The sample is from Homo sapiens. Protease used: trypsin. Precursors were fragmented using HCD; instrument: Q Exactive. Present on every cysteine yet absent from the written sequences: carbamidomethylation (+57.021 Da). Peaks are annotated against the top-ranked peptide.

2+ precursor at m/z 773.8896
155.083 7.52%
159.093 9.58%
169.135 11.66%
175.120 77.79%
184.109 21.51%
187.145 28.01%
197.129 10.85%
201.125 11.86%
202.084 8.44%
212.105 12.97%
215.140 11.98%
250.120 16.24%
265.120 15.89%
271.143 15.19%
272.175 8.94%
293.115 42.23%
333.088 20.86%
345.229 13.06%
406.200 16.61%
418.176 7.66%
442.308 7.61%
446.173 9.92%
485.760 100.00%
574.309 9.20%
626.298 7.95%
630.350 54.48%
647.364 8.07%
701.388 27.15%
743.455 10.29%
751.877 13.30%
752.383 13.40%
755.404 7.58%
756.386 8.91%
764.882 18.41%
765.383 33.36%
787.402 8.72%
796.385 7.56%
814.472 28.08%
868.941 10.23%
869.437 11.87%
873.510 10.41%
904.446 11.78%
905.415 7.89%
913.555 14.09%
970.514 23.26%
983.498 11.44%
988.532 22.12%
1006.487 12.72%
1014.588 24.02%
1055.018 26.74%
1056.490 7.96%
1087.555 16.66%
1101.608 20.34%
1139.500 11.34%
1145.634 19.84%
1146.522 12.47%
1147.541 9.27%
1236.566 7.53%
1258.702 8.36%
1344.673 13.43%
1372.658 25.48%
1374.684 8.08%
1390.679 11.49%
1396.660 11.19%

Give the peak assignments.
175.120 -> y1 +R | 574.309 -> y4 +HYV | 873.510 -> y7 +SLV | 988.532 -> y8 +D | 1101.608 -> y9 +I | 333.088 -> b3 +CDG | 446.173 -> b4 +L | 1372.658 -> b12 | 970.514 -> y8-H2O | 485.760 -> y8-H2O++ | 418.176 -> a4 | 1344.673 -> a12 | 764.882 -> prec-H2O++ | 765.383 -> prec-NH3++

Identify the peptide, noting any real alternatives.
CDGLIDSLVHYVR [0.99]